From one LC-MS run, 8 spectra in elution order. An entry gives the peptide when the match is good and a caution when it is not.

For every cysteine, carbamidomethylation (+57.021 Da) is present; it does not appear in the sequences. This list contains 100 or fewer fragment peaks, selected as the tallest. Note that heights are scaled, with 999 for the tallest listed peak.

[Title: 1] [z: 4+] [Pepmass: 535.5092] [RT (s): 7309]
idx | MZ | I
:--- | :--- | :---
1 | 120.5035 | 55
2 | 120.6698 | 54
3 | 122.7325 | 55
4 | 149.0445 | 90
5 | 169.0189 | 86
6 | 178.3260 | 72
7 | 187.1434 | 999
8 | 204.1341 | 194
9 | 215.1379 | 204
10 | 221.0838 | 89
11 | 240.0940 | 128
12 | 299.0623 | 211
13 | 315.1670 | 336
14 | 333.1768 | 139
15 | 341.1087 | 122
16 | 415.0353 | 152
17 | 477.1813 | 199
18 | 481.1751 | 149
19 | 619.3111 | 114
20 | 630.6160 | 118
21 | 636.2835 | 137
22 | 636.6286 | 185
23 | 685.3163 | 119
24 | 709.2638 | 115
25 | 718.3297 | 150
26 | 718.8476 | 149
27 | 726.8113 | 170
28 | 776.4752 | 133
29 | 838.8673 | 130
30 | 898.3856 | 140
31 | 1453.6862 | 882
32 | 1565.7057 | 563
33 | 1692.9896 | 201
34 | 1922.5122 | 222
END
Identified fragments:
- y2+, 204.1341
- y3+, 333.1768
- y11++, 619.3111
- y13+, 1453.6862
- b2+, 215.1379
- b14+, 1565.7057
- y3-H2O+, 315.1670
- a2+, 187.1434
Peptide call: TIEDNLSELILDGNQIEGK, carrying a calcium ion in place of two protons (+37.947 Da) at an undetermined site
Match probability: 40%

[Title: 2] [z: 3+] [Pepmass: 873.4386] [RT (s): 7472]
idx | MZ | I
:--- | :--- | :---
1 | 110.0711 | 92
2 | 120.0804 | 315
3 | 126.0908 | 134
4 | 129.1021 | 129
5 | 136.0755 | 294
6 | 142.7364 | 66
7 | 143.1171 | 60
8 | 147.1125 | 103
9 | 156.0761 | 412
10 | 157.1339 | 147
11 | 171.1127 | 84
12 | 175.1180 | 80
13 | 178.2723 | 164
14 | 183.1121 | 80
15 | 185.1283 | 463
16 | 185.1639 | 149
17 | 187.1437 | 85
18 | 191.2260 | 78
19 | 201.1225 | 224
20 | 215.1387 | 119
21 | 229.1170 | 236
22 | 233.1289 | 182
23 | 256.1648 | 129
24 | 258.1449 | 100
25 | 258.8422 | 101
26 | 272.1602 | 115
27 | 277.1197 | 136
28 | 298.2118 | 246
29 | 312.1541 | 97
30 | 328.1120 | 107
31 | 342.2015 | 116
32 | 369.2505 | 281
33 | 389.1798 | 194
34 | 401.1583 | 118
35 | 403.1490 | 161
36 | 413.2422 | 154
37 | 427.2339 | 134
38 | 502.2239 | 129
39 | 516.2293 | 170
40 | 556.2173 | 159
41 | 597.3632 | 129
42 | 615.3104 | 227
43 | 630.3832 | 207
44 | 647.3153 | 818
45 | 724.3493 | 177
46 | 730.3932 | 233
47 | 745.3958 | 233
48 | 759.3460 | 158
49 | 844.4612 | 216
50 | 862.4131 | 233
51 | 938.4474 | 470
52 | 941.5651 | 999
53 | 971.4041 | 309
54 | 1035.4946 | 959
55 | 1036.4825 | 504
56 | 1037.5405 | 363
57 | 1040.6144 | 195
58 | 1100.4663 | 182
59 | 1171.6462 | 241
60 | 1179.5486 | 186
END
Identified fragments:
- y1+, 156.0761
- y4+, 427.2339
- y6+, 647.3153
- y8+, 938.4474
- y9+, 1035.4946
- b2+, 185.1283
- b3+, 298.2118
- b4+, 369.2505
- b6+, 597.3632
- b10-H2O+, 1037.5405
- a2+, 157.1339
- int(AIA), 256.1648
- int(ASI), 272.1602
- int(LDL), 342.2015
- int(PYQ), 389.1798
- int(IALD), 413.2422
- Imm-H, 110.0711
- Imm-Y, 136.0755
Peptide call: LAIALDLDETVLDNSPYQGYASIH
Match probability: 90%
Matched intensity: 41%
Cleavages seen: 9 of 23

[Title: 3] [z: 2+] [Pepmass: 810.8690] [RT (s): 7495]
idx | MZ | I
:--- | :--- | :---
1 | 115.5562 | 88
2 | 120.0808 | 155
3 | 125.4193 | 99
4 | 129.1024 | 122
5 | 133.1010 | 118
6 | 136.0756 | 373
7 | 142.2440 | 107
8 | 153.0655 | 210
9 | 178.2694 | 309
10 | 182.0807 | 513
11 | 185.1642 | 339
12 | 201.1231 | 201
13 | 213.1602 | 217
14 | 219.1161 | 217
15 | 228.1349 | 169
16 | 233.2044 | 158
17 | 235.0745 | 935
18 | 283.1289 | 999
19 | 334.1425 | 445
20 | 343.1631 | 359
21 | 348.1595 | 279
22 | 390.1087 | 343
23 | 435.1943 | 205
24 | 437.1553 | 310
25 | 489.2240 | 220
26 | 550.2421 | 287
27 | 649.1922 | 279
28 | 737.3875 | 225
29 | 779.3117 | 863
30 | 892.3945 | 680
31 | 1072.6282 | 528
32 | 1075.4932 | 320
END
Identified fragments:
- y1+, 182.0807
- y2+, 283.1289
- b2+, 228.1349
- b3+, 343.1631
- b6+, 779.3117
- b7+, 892.3945
- b9-NH3+, 1075.4932
- int(LS), 201.1231
- int(SM(ox)), 235.0745
- int(SM(ox)V), 334.1425
- int(LSM(ox)), 348.1595
- int(NDC), 390.1087
- int(SM(ox)VT), 435.1943
- Imm-F, 120.0808
- Imm-Y, 136.0756
Peptide call: INDCFELLSM(ox)VTY
Match probability: 99%
Matched intensity: 64%
Cleavages seen: 6 of 12

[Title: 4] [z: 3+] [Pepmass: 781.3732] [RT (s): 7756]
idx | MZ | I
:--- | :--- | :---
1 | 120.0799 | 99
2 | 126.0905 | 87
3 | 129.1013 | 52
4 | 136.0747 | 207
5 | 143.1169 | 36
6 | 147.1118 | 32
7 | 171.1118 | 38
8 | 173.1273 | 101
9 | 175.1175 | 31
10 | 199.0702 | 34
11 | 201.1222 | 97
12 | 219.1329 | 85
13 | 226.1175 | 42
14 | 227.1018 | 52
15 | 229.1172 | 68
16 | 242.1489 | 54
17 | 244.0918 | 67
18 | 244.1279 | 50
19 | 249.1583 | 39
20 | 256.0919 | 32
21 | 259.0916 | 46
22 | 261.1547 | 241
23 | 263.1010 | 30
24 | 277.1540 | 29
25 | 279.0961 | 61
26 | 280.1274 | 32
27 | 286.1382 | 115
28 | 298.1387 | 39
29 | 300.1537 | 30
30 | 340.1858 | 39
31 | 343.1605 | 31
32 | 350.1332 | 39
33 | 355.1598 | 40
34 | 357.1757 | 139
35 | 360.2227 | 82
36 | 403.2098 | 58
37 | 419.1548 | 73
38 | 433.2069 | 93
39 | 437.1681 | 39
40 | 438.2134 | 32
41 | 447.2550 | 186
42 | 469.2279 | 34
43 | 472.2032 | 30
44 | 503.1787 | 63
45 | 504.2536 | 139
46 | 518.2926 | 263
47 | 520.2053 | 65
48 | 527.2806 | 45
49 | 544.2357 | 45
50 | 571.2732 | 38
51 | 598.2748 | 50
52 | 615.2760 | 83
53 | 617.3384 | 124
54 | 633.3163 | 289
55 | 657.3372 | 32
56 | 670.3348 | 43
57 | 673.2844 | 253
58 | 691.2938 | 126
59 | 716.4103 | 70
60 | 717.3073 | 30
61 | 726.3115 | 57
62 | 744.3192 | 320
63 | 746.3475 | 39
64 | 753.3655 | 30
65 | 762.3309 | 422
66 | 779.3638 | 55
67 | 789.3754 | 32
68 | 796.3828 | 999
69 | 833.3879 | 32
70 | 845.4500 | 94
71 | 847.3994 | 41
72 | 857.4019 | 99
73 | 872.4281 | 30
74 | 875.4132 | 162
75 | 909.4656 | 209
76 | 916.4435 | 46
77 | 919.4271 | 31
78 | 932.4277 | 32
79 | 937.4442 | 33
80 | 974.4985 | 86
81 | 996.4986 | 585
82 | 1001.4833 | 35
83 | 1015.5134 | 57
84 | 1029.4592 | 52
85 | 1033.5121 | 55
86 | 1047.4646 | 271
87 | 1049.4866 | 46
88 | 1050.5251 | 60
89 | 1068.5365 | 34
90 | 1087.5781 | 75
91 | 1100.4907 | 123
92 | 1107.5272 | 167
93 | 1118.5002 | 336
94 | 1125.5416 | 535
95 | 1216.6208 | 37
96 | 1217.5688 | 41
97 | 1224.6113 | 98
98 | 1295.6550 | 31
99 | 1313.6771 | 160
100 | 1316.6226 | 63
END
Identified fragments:
- y1+, 147.1118
- y2+, 261.1547
- y3+, 360.2227
- y4+, 447.2550
- y5+, 518.2926
- y6+, 633.3163
- y7+, 796.3828
- y8+, 909.4656
- y9+, 996.4986
- y10+, 1125.5416
- y11+, 1224.6113
- y12+, 1295.6550
- b2+, 259.0916
- b5+, 691.2938
- b6+, 762.3309
- b7+, 875.4132
- b7++, 438.2134
- b8+, 932.4277
- b9+, 1047.4646
- b10+, 1118.5002
- b11+, 1217.5688
- y1-H2O+, 129.1013
- y2-NH3+, 244.1279
- y7-NH3+, 779.3638
- y10-H2O+, 1107.5272
- y19-H2O++, 1033.5121
- b4-H2O+, 503.1787
- b5-H2O+, 673.2844
- b6-H2O+, 744.3192
- b7-H2O+, 857.4019
- b9-H2O+, 1029.4592
- b10-H2O+, 1100.4907
- int(LG), 171.1118
- int(SI-CO), 173.1273
- int(SI), 201.1222
- int(VE), 229.1172
- int(K(ac)A), 242.1489
- int(GDA), 244.0918
- int(IY-CO), 249.1583
- int(FD), 263.1010
- int(IY), 277.1540
- int(YD), 279.0961
- int(DK(ac)), 286.1382
- int(AVE), 300.1537
- int(GDAV), 343.1605
- int(YDA), 350.1332
- int(DK(ac)A), 357.1757
- int(FDK(ac)), 433.2069
- int(YDAS), 437.1681
- Imm-F, 120.0799
- Imm-K(ac)-NH3, 126.0905
- Imm-Y, 136.0747
- Imm-K(ac), 143.1169
Peptide call: EEFDK(ac)ALGDAVESIYDASVNK
Match probability: 90%
Matched intensity: 76%
Cleavages seen: 17 of 20
Organism: Staphylococcus aureus

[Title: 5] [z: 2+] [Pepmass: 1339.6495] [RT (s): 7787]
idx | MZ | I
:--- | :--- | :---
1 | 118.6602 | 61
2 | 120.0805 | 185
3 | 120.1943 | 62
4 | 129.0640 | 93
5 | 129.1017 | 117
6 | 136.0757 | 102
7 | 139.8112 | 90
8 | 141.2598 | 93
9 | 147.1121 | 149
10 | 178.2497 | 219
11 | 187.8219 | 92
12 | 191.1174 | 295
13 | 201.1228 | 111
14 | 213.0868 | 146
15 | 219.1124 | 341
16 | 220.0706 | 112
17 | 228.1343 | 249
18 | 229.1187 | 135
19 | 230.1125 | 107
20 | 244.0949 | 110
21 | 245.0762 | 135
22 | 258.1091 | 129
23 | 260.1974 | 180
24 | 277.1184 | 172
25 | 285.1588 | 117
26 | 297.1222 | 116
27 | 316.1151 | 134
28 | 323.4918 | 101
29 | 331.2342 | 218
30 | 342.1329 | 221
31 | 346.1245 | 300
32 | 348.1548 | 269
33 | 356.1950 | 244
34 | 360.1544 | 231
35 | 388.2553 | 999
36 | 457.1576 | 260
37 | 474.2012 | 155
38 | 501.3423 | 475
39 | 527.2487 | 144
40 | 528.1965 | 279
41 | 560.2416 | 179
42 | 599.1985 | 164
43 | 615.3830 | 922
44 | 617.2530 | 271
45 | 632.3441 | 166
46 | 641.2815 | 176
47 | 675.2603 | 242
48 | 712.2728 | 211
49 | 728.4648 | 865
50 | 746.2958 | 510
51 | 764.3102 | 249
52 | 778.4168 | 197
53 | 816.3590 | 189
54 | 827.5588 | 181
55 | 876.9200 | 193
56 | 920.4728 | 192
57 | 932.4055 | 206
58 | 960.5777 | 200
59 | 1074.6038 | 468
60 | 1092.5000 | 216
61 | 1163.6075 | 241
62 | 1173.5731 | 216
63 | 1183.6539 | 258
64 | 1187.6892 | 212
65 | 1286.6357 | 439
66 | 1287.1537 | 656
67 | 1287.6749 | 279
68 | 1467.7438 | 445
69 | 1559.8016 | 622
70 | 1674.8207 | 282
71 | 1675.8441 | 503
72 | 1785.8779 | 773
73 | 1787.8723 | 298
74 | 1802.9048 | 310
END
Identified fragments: none
Peptide call: none found

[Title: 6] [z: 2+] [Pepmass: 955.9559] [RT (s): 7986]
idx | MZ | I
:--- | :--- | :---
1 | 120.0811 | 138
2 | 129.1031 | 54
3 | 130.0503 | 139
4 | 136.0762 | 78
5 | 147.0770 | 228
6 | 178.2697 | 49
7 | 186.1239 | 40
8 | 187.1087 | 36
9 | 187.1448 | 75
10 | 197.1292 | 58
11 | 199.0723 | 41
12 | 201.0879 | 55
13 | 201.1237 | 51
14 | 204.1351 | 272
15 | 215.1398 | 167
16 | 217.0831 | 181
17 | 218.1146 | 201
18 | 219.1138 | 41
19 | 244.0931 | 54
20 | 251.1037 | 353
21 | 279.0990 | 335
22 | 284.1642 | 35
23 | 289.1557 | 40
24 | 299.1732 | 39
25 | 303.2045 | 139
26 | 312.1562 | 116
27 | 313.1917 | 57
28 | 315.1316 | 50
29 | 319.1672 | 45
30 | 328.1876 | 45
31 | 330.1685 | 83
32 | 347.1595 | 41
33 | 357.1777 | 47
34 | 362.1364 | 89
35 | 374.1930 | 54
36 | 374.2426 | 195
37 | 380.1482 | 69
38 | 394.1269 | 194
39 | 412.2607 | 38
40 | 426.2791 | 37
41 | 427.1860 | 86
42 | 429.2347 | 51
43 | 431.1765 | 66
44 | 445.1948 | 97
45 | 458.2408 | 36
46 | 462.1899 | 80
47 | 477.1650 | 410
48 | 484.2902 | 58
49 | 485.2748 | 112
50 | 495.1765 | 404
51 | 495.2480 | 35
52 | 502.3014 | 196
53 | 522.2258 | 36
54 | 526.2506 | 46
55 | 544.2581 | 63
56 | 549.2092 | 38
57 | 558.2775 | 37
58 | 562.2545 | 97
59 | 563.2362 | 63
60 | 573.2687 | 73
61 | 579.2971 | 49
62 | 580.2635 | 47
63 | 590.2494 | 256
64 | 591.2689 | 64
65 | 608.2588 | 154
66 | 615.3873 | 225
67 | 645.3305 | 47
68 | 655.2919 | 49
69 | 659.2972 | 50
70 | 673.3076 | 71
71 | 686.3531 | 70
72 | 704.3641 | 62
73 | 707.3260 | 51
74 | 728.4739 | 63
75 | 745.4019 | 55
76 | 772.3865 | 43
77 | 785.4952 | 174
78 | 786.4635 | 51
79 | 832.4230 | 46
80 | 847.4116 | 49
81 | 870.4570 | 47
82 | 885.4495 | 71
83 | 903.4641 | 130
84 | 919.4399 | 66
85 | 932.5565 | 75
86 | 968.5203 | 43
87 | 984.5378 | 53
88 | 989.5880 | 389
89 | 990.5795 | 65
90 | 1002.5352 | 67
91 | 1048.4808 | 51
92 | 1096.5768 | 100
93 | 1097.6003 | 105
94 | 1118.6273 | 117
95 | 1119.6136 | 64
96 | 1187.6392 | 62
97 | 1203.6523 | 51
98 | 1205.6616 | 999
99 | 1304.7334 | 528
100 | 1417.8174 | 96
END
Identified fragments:
- y1+, 147.0770
- y2+, 218.1146
- y3+, 289.1557
- b3+, 330.1685
- b4+, 445.1948
- b5+, 558.2775
- b6+, 673.3076
- b7+, 772.3865
- b8+, 919.4399
- b9+, 1048.4808
- y1-NH3+, 130.0503
- y2-NH3+, 201.0879
- b3-H2O+, 312.1562
- b4-H2O+, 427.1860
- b6-H2O+, 655.2919
- a2+, 215.1398
- Imm-F, 120.0811
Peptide call: ELSDIDVFELNEAFAAQ
Match probability: 98%
Matched intensity: 15%
Cleavages seen: 10 of 16
Organism: Staphylococcus aureus

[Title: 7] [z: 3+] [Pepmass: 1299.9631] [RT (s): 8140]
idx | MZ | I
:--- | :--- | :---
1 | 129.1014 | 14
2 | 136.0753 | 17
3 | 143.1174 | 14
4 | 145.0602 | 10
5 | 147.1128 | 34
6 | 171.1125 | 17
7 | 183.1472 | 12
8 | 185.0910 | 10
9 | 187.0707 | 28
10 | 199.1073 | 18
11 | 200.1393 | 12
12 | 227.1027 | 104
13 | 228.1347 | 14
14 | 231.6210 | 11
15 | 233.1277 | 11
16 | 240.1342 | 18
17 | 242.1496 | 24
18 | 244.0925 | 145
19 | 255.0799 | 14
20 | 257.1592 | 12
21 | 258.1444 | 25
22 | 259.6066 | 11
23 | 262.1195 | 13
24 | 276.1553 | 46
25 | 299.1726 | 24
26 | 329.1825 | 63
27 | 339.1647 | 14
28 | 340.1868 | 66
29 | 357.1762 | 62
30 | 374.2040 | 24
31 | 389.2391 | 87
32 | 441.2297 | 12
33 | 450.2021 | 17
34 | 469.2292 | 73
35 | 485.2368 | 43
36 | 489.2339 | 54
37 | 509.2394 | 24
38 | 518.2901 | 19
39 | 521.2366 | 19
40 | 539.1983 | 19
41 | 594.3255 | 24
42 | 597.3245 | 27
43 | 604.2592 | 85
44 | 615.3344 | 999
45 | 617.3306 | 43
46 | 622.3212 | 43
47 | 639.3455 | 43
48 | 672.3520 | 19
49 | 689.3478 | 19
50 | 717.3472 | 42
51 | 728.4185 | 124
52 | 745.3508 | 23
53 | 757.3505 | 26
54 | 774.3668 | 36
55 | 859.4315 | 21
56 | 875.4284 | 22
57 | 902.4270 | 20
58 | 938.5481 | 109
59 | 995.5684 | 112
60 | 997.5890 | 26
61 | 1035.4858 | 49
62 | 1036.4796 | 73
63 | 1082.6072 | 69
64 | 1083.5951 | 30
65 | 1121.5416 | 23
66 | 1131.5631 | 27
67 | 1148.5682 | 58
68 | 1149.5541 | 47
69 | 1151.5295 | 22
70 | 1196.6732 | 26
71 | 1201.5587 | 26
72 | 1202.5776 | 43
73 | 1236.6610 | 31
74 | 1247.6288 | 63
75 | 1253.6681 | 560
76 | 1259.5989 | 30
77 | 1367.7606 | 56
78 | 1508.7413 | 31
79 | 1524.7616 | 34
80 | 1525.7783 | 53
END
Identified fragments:
- y1+, 147.1128
- y2+, 276.1553
- y3+, 389.2391
- y5+, 615.3344
- y6+, 728.4185
- y8+, 938.5481
- y9+, 995.5684
- y10+, 1082.6072
- y12+, 1253.6681
- b2+, 187.0707
- b3+, 244.0925
- b4+, 357.1762
- b5+, 485.2368
- b7+, 745.3508
- y1-H2O+, 129.1014
- y2-H2O+, 258.1444
- y5-H2O+, 597.3245
- b4-H2O+, 339.1647
- a4+, 329.1825
- int(GL-CO), 143.1174
- int(SG), 145.0602
- int(GL), 171.1125
- int(PE-CO), 199.1073
- int(NL-CO), 200.1393
- int(PE), 227.1027
- int(NL), 228.1347
- int(LQ), 242.1496
- int(FN), 262.1195
- int(GLQ), 299.1726
- int(LPE), 340.1868
- int(PYL), 374.2040
- int(PEIE), 469.2292
- int(PYLD), 489.2339
- int(PYLDD), 604.2592
- int(PYLDDL), 717.3472
- Imm-Y, 136.0753
Peptide call: DAGLQPYLDDLGFNLVGYGCTTCIGNSGPLLPEIEK as its M+1 isotope
Match probability: 85%
Matched intensity: 71%
Cleavages seen: 14 of 35
Organism: Staphylococcus aureus

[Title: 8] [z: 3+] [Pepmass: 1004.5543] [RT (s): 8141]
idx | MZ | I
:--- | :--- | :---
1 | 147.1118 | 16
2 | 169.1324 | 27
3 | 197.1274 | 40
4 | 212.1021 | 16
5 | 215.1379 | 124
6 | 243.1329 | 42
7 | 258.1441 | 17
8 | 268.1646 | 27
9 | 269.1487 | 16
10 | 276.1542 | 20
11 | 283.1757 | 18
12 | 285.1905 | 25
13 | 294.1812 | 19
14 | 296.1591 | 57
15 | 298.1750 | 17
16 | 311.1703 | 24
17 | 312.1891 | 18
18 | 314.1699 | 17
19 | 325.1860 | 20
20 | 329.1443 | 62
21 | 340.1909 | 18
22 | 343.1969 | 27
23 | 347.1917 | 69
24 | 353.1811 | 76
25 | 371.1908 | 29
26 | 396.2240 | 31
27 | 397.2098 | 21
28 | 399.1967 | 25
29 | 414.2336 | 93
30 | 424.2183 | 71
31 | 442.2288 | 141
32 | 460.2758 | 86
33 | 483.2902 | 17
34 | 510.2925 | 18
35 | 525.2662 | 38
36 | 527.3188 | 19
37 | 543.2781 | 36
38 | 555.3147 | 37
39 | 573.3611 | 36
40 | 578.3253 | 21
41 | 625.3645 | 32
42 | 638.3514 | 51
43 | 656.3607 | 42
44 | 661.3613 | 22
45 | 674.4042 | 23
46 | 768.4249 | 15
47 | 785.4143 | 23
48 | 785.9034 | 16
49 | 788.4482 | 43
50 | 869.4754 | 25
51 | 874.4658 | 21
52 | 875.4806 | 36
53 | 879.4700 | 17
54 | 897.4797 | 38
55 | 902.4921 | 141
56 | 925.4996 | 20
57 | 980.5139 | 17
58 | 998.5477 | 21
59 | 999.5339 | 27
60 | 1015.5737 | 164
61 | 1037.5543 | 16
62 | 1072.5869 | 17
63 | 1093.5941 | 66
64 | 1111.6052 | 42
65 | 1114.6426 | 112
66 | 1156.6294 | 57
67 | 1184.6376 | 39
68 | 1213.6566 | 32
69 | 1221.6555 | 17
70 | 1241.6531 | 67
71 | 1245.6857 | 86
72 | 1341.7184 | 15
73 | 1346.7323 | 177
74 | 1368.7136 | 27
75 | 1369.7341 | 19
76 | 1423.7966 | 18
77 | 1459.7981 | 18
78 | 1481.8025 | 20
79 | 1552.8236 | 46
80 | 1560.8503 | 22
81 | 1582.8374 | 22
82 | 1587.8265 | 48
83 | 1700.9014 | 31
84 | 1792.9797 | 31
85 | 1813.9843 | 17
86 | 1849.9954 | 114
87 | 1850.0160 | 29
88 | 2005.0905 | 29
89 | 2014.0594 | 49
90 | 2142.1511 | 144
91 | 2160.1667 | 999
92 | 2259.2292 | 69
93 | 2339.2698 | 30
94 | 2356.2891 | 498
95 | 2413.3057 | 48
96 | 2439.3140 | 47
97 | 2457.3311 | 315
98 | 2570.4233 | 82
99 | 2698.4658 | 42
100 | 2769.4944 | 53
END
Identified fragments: none
Peptide call: none found

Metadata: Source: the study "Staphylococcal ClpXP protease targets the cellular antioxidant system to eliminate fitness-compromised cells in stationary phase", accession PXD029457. The sample was taken from Staphylococcus aureus. The study asks how Staphylococcus aureus maintains population fitness in stationary phase after growth with excess glucose, proposing that acetate-induced protein damage triggers ClpXP-dependent cell death by degrading antioxidant capacity. Proteomes of a clpP mutant and wild type were compared in stationary phase, with three biological replicates per group. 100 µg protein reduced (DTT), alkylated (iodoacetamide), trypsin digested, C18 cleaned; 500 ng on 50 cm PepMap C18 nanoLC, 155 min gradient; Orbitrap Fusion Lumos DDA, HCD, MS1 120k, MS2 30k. Digestion was done with trypsin. The mass spectrometer was Orbitrap Fusion Lumos.